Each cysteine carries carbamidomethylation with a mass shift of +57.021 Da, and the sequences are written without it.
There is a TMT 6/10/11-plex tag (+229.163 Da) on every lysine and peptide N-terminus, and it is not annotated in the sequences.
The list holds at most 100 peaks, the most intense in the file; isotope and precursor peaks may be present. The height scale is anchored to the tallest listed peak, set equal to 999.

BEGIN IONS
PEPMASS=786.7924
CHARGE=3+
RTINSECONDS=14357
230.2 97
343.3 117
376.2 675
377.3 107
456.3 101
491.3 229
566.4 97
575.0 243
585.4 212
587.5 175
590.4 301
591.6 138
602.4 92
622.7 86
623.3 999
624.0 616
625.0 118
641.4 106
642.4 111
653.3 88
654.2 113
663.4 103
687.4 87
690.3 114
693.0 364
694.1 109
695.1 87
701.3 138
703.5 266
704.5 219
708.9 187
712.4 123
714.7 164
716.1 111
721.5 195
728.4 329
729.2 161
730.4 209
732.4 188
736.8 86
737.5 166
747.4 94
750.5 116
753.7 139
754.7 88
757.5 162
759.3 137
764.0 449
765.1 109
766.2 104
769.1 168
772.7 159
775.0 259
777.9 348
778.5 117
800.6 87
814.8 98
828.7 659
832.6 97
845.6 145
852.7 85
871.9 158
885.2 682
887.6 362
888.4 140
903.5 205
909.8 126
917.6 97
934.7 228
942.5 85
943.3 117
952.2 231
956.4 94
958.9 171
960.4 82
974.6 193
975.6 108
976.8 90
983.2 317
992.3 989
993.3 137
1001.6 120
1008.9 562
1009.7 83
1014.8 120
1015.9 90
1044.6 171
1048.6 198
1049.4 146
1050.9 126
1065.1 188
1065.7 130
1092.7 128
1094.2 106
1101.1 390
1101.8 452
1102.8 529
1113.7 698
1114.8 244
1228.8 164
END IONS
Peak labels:
mz,ion
376.2,y1 +K
491.3,y2 +D
590.4,y3 +V
703.5,y4 +L
832.6,y5 +E
903.5,y6 +A
1113.7,y8 +PL
1228.8,y9 +D
693.0,y10²⁺ +R
757.5,y11²⁺ +E
887.6,y13²⁺ +FL
952.2,y14²⁺ +E
1008.9,y15²⁺ +I
343.3,b1 +L
585.4,b3 +IE
732.4,b4 +F
845.6,b5 +L
974.6,b6 +E
623.3,b8²⁺ +RD
728.4,b10²⁺ +PL
764.0,b11²⁺ +A
828.7,b12²⁺ +E
885.2,b13²⁺ +L
934.7,b14²⁺ +V
992.3,b15²⁺ +D
983.2,b15-H2O²⁺
377.3,y1 13C
591.6,y3 13C
975.6,b6 13C
1114.8,y8 13C
Best hit: LIEFLERDPLAELVDK (prob. 0.99)
Calculated monoisotopic mass: 2357.3612 Da; Precursor mass error: -2.5 ppm; Intensity explained: 49%; Neutral mass: 2357.355 Da; Order not fixed by the main ion series: P9-L10

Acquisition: Sample species: Rattus norvegicus. Sample conditions: strain: Han Wistar (RjHan:WI); time: 12 weeks on diet; diet: CDAA and CSAA animals mixed in one TMT plex. The peptides result from digestion with trypsin. Recorded with CID fragmentation (instrument: Orbitrap Fusion Lumos). Low-resolution MS/MS; allow 0.5 m/z on fragment masses.